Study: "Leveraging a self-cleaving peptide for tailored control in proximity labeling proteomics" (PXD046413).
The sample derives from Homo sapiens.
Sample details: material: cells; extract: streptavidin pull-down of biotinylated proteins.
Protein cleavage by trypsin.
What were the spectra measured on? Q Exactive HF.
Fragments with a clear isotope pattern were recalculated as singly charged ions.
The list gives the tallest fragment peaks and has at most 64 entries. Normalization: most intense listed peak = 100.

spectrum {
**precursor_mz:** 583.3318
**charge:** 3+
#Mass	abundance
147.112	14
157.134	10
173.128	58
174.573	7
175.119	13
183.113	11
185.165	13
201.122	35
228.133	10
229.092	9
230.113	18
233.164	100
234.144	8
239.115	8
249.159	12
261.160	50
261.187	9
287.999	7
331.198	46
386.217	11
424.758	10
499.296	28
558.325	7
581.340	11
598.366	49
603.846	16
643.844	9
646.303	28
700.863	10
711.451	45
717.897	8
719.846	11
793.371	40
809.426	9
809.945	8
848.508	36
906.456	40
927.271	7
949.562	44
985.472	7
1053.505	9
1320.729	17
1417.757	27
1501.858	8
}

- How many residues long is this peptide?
  16 residues in total.

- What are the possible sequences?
  LSLNNGSITHLVIRPN
Assignment confidence: very strong
Next best: none close

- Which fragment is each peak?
    173.128 a2
  598.366 y5
  711.451 y6
  949.562 y8
  848.508 y7
  201.122 b2
  499.296 y4
  1417.757 y13-NH3
  230.113 y2
  1320.729 y12
  603.846 y11++
  581.340 y5-NH3
  183.113 b2-H2O
  386.217 y3
  424.758 y7++
  228.133 int. LN
  229.092 int. NN
  809.426 y15-NH3++
  1501.858 b14-NH3
  239.115 int. TH
  717.897 y13++

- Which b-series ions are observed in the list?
  b2.